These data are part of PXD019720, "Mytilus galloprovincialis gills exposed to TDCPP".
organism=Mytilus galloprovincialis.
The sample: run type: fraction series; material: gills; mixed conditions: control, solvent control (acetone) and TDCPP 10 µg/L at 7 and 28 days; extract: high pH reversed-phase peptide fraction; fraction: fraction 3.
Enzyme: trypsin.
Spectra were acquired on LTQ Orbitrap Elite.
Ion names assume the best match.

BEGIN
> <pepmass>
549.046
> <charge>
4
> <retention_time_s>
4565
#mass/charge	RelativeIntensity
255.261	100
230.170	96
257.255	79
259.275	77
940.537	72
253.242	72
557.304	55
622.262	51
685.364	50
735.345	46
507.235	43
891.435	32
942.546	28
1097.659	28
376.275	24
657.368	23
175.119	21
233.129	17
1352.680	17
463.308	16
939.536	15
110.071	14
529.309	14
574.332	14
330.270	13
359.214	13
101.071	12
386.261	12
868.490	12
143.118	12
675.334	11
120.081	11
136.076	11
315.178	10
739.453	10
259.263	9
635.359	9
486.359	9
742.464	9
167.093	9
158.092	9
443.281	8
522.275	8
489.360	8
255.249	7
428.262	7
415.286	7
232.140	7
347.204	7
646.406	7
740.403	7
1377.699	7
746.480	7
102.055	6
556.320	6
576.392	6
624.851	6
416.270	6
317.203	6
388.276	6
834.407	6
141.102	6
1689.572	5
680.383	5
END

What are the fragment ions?
y1 +R: 175.12
y3 +TA: 347.20
y4 +C(+57.02): 507.24
y5 +D: 622.26
y6 +I: 735.35
y7 +V: 834.41
y8 +G: 891.44
y9++ +K(+229.16): 624.85
b3 +TGR: 315.18
b3++: 158.09
b4 +L: 428.26
b5 +E: 557.30
b6 +Q: 685.36
b10++: 680.38
a5: 529.31
a6: 657.37
imm Q: 101.07
imm E: 102.06
imm Y: 136.08
intact tag: 230.17

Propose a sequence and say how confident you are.
TGRLEQPYK(+229.16)GVIDC(+57.02)TAR
Est. probability: 0.99
Also possible: none

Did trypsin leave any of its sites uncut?
2 missed: after R3 and K9.

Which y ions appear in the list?
y1, y3, y4, y5, y6, y7, y8 and y9.

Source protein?
ADP/ATP translocase (MGAL_10B012675, A0A8B6GV47), residues 44 to 60.